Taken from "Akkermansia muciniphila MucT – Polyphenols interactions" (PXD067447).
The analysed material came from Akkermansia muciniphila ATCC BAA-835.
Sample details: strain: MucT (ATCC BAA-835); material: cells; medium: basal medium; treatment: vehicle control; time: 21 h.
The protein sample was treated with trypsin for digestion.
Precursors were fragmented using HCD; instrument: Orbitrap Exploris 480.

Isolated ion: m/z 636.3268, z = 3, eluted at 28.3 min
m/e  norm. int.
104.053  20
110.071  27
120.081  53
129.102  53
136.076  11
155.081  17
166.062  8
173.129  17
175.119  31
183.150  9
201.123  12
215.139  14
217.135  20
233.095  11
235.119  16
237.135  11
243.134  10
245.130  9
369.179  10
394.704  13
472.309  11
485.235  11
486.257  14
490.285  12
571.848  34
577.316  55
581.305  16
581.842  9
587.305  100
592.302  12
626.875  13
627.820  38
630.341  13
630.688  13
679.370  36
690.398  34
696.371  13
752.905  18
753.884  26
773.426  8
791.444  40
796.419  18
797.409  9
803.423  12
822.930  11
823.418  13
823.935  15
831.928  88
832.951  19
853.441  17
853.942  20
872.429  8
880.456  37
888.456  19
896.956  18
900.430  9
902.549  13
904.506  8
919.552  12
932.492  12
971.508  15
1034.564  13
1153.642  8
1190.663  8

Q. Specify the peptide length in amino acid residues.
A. 17 residues in total.

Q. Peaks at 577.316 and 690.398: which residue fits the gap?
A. Spacing 113.082 -> leucine or isoleucine (L/I), residue mass 113.084.

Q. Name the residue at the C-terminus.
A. Arginine (R)

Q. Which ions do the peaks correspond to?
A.
104.053 → immonium M
120.081 → immonium F
155.081 → int(PG)
173.129 → int(LS-CO)
175.119 → y1
201.123 → int(LS)
215.139 → int(TL)
217.135 → a2
237.135 → y4-NH3++
245.130 → b2
369.179 → int(PGVD)
490.285 → y4
577.316 → y5
581.842 → y10++
587.305 → y16+++
630.341 → y11-H2O++
690.398 → y6
696.371 → y12++
753.884 → y13++
773.426 → y7-H2O
791.444 → y7
803.423 → y14++
822.930 → y15-H2O++
823.418 → y15-NH3++
831.928 → y15++
880.456 → y16++
919.552 → y8
1034.564 → y9

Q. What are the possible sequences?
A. FPGVDNDKDKTLSAMLR
P(correct): 0.99